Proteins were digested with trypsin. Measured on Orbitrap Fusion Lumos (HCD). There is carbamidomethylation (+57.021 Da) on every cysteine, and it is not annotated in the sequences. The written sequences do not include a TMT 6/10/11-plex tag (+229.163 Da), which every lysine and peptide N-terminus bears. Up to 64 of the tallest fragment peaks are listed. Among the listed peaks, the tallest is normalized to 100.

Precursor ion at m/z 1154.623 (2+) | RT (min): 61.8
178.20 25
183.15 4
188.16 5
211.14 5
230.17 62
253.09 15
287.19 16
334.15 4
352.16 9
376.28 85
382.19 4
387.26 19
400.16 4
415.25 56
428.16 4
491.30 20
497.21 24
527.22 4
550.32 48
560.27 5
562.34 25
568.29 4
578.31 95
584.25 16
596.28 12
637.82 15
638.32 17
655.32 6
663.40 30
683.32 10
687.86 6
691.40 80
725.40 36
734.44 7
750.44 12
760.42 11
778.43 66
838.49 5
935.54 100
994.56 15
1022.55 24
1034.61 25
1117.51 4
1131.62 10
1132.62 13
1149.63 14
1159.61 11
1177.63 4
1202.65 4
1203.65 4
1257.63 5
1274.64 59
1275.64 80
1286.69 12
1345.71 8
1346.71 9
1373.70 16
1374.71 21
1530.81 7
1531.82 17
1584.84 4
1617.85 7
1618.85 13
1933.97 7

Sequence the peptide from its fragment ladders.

Precursor record: m/z 1154.623 | charge 2+ | neutral mass 2307.231 Da.

The y-ion series, read from the C-terminus, with a start of 19.018 (water plus a proton):
y1 376.28: +357.26 = K(+229.16)
y2 491.30: +115.02 = D
y3 562.34: +71.04 = A
y4 725.40: +163.06 = Y
y5 838.49: +113.09 = L/I
y6 935.54: +97.05 = P
y7 1034.61: +99.07 = V
y8 1149.63: +115.02 = D
y9 1286.69: +137.06 = H
y11 1530.81: +244.12 = possibly F + P, or L/I + M (order not shown)
y12 1617.85: +87.04 = S
Intact peptide (MH+) less the final y ion: 690.39 = an open gap

Reading the b ions from the N-terminus, with a proton (1.007) as the start:
b1 287.19: +286.18 = G with the terminal +229.16
b2 415.25: +128.06 = Q
b3 578.31: +163.06 = Y
b4 691.40: +113.09 = L/I
b5 778.43: +87.03 = S
b7 1022.55: +244.12 = possibly F + P, or L/I + M (order not shown)
b8 1159.61: +137.06 = H
b9 1274.64: +115.03 = D
b10 1373.70: +99.06 = V

Together the steps give GQYLS<gap 244.12>HDVPLYADK, with each open stretch written as its mass. Any L could be I.

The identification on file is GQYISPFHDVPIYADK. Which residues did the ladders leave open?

244.12: PF, 244.121 by calculation
Peptide mass: 2307.231 Da (calculated).

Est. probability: 99%
Assignments:
ion	m/z
int. PI-CO	183.15
int. PI	211.14
whole tag	230.17
int. HD	253.09
b1	287.19
int. HDV	352.16
y1	376.28
int. PFH	382.19
a2	387.26
int. FHD	400.16
b2	415.25
y2	491.30
int. PFHD	497.21
a3	550.32
int. PIYAD	560.27
y3	562.34
b3	578.31
int. PFHDV	596.28
b9^2	637.82
b9^2 iso1	638.32
a4	663.40
b4	691.40
y4	725.40
a5	750.44
b5-H2O	760.42
b5	778.43
y5	838.49
y6	935.54
a7	994.56
b7	1022.55
y7	1034.61
y8-H2O	1131.62
y8-NH3	1132.62
y8	1149.63
b8	1159.61
b9	1274.64
b9 iso1	1275.64
y9	1286.69
a10	1345.71
a10 iso1	1346.71
b10	1373.70
b10 iso1	1374.71
y11	1530.81
y12	1617.85
y12 iso1	1618.85